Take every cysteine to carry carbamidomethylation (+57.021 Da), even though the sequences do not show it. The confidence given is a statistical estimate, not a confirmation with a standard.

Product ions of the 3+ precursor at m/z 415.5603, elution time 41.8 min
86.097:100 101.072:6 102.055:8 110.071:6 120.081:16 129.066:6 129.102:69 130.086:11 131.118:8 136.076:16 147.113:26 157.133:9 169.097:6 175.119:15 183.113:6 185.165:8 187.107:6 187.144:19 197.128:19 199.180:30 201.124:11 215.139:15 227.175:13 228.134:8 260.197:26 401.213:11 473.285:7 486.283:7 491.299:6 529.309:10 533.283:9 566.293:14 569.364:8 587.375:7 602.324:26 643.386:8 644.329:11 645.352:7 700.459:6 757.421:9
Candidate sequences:
#1 LCTLLDKPER, probability 50%
#2 ICTLLDKPER, probability 50%
The sequence fits with Ile and with Leu.
Observed mass: 1243.659 Da
Fragment assignments for the first candidate: 86.097: L/I immonium; 102.055: E immonium; 175.119: y1; 401.213: y3; 486.283: y8^2; 529.309: y4; 566.293: y9^2; 644.329: y5; 757.421: y6

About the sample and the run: Digested with trypsin.